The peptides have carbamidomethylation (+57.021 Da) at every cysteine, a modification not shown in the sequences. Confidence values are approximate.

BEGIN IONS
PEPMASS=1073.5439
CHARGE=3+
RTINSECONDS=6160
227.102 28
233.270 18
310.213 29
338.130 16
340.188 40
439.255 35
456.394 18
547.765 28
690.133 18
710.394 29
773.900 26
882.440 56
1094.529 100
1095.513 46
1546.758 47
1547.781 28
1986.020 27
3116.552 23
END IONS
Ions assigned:
mz,ion
227.102,internal EP
310.213,internal IVP
340.188,internal PEI
439.255,internal PIVE
547.765,y9^2
710.394,y5
773.900,y13^2
882.440,y7
1094.529,y9
1546.758,y13
Hits:
* YASICQQNGIVPIVEPEILPDGDHDLK(ac)R, probability 60%

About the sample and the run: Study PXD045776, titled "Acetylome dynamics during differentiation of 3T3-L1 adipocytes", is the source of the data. Biological source: Mus musculus. Sample details: strain: 3T3-L1; material: differentiating adipocyte cells; extract: acetyl-lysine peptide immunoaffinity enrichment. Enzymatic digestion was performed using trypsin. These spectra were measured on Q Exactive HF.